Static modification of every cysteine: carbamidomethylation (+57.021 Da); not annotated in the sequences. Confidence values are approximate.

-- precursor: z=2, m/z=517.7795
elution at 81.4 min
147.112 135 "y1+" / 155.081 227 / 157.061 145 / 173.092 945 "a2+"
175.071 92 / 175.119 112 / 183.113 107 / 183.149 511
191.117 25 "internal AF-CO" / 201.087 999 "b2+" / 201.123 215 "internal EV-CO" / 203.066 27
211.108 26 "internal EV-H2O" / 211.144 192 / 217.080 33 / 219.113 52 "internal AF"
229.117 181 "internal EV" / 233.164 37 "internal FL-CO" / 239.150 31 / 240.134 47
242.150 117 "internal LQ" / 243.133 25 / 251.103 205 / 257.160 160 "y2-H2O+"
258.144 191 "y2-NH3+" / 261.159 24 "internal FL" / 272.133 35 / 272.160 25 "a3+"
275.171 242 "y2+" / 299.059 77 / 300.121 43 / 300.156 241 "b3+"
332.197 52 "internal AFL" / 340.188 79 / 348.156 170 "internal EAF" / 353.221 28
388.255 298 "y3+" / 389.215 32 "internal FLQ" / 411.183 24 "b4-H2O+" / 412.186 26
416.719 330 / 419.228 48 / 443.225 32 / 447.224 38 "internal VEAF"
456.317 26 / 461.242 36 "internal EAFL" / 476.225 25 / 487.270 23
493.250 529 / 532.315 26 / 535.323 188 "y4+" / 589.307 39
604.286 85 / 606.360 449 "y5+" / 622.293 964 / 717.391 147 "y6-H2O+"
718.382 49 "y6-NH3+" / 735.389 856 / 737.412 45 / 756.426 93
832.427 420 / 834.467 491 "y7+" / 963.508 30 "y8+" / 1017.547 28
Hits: {"AEVEAFLQK": "99%"}
Monoisotopic mass: 1033.5444 Da
Precursor mass error: +0.0 ppm
Cleavages seen: 8 of 8
Protein match: Histidinol-phosphate aminotransferase (hisC, P60998)
Protein positions: 176-184
Stretches of unproven order: none

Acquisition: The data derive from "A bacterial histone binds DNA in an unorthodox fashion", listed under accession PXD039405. The sample: organism: Bdellovibrio bacteriovorus; material: cells; extract: whole cell extract; method: Q Exactive, HCD, 120 min gradient. Digested with trypsin. Fragmented by HCD.